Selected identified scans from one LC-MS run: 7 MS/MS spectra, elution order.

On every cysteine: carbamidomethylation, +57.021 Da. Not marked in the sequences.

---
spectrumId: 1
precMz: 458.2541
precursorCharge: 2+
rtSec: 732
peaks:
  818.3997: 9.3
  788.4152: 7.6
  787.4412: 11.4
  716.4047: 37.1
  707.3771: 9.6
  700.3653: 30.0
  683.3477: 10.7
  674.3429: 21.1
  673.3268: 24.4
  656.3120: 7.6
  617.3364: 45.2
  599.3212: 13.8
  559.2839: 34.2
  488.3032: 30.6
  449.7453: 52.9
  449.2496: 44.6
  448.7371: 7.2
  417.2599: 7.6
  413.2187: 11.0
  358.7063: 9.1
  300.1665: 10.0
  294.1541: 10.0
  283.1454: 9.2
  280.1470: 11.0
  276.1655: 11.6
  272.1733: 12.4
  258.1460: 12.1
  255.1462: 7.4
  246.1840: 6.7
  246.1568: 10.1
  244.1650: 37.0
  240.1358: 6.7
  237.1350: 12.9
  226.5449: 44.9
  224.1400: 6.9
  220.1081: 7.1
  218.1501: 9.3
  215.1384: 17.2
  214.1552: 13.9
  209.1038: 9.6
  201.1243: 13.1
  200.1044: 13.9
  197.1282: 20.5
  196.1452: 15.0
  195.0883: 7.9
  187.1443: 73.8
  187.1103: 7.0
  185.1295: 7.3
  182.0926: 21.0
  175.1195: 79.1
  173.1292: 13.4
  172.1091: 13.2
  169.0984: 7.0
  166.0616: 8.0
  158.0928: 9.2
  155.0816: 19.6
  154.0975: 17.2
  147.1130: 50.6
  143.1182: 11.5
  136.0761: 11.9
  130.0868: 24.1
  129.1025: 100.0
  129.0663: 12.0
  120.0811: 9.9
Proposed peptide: QAVEANKR - secure
PTMs: none; Source protein: Alcohol dehydrogenase iron-type/glycerol dehydrogenase GldA domain-containing protein (FOMPIDRAFT_1024639, S8FJF4); Location: 221-228
Peak identities: 158.0928 -> y1-17, 172.1091 -> a2, 175.1195 -> y1, 182.0926 -> b2-18, 200.1044 -> b2, 300.1665 -> y5-18^2, 358.7063 -> y6^2, 417.2599 -> y3, 449.2496 -> p-18^2, 449.7453 -> p-17^2, 488.3032 -> y4, 599.3212 -> y5-18, 617.3364 -> y5, 716.4047 -> y6, 787.4412 -> y7

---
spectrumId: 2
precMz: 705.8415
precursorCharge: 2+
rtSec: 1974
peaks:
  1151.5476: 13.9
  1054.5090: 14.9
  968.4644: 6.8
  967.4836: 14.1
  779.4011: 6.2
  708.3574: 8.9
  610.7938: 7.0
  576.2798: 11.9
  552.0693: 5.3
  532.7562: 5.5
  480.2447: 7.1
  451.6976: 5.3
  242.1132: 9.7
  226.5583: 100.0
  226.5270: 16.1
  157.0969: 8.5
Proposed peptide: ATSPSTSAVEFGEK - probable
PTMs: none; Source protein: 4-aminobutyrate aminotransferase (FOMPIDRAFT_38932, S8G2K4); Location: 2-15
Peak identities: 242.1132 -> b3-18, 480.2447 -> y4, 576.2798 -> y11^2, 610.7938 -> y12-18^2, 708.3574 -> y6, 779.4011 -> y7, 967.4836 -> y9, 1054.5090 -> y10, 1151.5476 -> y11

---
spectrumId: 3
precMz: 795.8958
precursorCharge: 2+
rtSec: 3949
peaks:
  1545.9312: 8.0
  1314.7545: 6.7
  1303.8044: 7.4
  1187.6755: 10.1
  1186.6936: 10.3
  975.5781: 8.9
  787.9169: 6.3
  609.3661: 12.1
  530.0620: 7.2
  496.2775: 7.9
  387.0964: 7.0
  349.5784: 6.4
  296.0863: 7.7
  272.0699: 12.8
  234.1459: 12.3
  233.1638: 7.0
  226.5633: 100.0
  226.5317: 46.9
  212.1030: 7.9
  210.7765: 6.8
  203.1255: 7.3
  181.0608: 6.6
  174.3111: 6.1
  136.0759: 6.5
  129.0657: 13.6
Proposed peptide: ECDPNGPLVLYVSK - probable
PTMs: only the fixed ones; Source protein: Elongation factor 2 (FOMPIDRAFT_1023239, S8E972); Location: 371-384
Peak identities: 136.0759 -> imm. Y, 234.1459 -> y2, 272.0699 -> b2-18, 387.0964 -> b3-18, 496.2775 -> y4, 609.3661 -> y5, 975.5781 -> y9, 1186.6936 -> y11

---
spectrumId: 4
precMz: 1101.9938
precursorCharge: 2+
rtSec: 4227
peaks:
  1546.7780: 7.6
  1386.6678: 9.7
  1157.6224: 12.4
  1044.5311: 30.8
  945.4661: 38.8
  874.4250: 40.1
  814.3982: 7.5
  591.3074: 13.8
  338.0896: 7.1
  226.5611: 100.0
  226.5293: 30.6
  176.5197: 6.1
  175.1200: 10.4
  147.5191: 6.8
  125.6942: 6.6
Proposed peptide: LGCYYCNDIVAPADSLTDR - probable
PTMs: only the fixed ones
Peak identities: 175.1200 -> y1, 591.3074 -> y5, 874.4250 -> y8, 945.4661 -> y9, 1044.5311 -> y10, 1157.6224 -> y11, 1386.6678 -> y13

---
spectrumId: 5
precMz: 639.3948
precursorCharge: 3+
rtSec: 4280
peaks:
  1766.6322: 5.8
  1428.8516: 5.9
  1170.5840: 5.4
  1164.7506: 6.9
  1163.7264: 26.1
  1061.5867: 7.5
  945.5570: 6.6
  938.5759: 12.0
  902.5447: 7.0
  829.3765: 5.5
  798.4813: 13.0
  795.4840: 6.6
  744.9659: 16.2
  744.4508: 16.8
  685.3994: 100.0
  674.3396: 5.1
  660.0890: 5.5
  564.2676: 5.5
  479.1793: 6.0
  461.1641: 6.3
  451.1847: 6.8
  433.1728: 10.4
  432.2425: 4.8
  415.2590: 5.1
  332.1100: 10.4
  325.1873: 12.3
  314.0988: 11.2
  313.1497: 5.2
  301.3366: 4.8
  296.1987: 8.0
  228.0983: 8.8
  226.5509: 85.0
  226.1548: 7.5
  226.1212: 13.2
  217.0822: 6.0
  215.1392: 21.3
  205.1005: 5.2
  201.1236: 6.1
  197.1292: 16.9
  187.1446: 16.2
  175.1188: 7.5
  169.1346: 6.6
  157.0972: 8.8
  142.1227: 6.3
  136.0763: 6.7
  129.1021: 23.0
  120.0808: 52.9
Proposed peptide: ITLTPQVPKPGVVNILAR - probable
PTMs: none; Source protein: AP-1 complex subunit gamma (FOMPIDRAFT_1023632, S8E7K4); Location: 736-753
Peak identities: 175.1188 -> y1, 187.1446 -> a2, 197.1292 -> b2-18, 215.1392 -> b2, 744.4508 -> y14^2, 938.5759 -> y9, 1163.7264 -> y11
Probable co-eluting peptide: ESDFLPNLVSR, charge 2, m/z 638.83; its peaks: 217.0822 -> b2, 332.1100 -> b3, 479.1793 -> b4, 685.3994 -> y6, 798.4813 -> y7, 945.5570 -> y8

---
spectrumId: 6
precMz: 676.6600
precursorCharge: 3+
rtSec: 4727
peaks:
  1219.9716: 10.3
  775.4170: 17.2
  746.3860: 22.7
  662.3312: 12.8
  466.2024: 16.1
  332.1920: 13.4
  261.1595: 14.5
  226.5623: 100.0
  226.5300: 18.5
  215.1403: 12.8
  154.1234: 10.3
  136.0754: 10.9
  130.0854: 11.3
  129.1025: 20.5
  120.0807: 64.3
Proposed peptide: DVHNPVLFECAWEVANK - probable
PTMs: only the fixed ones; Source protein: Glycogen [starch] synthase (FOMPIDRAFT_1024034, S8E491); Location: 7-23
Peak identities: 120.0807 -> imm. F, 129.1025 -> y1-18, 130.0854 -> y1-17, 261.1595 -> y2, 332.1920 -> y3, 466.2024 -> b4, 662.3312 -> b6, 746.3860 -> y6, 775.4170 -> b7

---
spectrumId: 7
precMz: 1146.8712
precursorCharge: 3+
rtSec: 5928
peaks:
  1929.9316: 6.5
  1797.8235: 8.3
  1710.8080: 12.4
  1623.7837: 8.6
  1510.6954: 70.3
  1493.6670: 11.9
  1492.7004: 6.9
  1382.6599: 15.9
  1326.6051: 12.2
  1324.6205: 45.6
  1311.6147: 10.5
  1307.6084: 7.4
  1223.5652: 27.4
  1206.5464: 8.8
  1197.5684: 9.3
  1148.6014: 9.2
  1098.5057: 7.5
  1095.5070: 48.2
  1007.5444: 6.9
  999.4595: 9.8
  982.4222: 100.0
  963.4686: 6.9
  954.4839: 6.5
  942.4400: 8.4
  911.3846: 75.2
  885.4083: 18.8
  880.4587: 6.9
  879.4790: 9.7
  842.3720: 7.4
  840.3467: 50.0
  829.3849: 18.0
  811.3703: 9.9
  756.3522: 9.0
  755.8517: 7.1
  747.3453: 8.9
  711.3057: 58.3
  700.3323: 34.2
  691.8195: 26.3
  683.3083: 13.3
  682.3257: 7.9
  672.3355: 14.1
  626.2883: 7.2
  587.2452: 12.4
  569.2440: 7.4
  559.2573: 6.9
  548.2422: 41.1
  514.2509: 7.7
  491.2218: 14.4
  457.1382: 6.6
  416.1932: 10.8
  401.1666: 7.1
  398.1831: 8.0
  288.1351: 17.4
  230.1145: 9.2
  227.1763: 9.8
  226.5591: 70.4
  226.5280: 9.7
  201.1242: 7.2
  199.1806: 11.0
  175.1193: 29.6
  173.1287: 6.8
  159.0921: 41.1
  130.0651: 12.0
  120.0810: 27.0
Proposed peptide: WNGDIIGQGGPTNAEFASIWTQLAAEYGSNDR - probable
PTMs: none; Source protein: cellulase (DAEQUDRAFT_761035, A0A165UKW8); Location: 120-151
Peak identities: 120.0810 -> imm. F, 159.0921 -> imm. W, 173.1287 -> internal SI-28, 175.1193 -> y1, 199.1806 -> internal II-28, 201.1242 -> internal SI, 227.1763 -> internal II, 230.1145 -> internal TQ, 288.1351 -> internal WT, 398.1831 -> internal WTQ-18, 416.1932 -> internal WTQ, 491.2218 -> y4, 548.2422 -> y5, 682.3257 -> b6-17, 711.3057 -> y6, 747.3453 -> y13-17^2, 755.8517 -> y13^2, 756.3522 -> y13^2 isotope, 840.3467 -> y7, 911.3846 -> y8, 982.4222 -> y9, 1206.5464 -> y11-17, 1223.5652 -> y11, 1324.6205 -> y12, 1493.6670 -> b15-17, 1510.6954 -> b15, 1623.7837 -> y14, 1710.8080 -> y15, 1797.8235 -> b18-18

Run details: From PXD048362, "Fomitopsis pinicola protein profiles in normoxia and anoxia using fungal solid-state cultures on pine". Organism of origin: Fomitopsis pinicola. Proteins were subjected to digestion with trypsin. Note that the instrument was Orbitrap Exploris 480.